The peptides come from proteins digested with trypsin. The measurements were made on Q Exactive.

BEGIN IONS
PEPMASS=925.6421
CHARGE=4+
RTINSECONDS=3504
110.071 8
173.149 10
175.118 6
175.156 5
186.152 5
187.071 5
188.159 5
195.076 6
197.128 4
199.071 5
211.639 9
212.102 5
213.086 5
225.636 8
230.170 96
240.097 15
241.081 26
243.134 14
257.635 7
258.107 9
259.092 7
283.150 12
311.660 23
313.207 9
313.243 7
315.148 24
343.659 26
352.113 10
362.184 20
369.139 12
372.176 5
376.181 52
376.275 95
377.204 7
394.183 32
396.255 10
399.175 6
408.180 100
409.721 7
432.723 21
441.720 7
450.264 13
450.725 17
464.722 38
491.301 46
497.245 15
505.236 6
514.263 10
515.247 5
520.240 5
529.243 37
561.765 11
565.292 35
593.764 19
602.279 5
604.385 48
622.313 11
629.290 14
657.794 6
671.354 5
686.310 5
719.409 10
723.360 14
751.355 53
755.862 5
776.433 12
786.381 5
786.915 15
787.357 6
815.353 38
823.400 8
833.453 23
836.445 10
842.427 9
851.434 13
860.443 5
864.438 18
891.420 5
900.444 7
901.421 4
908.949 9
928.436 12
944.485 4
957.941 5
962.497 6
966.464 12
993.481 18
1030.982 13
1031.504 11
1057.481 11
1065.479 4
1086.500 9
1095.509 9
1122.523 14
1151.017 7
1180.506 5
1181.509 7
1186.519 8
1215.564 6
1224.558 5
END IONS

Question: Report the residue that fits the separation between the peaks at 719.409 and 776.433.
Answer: Measured gap 57.024 versus residue mass 57.021: a match to glycine (G).

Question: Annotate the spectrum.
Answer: 376.275 y1 +K[+229.1629], 491.301 y2 +D, 604.385 y3 +L, 719.409 y4 +D, 776.433 y5 +G, 833.453 y6 +G, 962.497 y7 +E, 377.204 b1 +[+229.1629]-M[+15.9949], 514.263 b2 +H, 257.635 b2(2+), 629.290 b3 +D, 315.148 b3(2+), 686.310 b4 +G, 343.659 b4(2+), 815.353 b5 +E, 408.180 b5(2+), 928.436 b6 +L, 464.722 b6(2+), 1057.481 b7 +E, 529.243 b7(2+), 1186.519 b8 +E, 593.764 b8(2+), 657.794 b9(2+) +Q, 944.485 y7-18, 957.941 y13-98(2+), 450.264 b2-64, 565.292 b3-64, 622.313 b4-64, 751.355 b5-64, 399.175 b5-18(2+), 864.438 b6-64, 993.481 b7-64, 520.240 b7-18(2+), 1122.523 b8-64, 787.357 a5, 900.444 a6, 187.071 GE internal, 240.097 EQ-18 internal, 241.081 EE-18 internal, 243.134 EL internal, 258.107 EQ internal, 259.092 EE internal, 372.176 ELE internal, 110.071 immonium H, 230.170 whole tag

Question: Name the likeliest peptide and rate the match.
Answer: [+229.1629]-M[+15.9949]HDGELEEQEEDDEK[+229.1629]S[+79.9663]DS[+79.9663]EGGDLDK[+229.1629]
Confidence: 0.99
Competing matches: none found

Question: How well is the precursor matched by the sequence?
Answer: Calculated m/z: 925.6401; error: +2.2 ppm.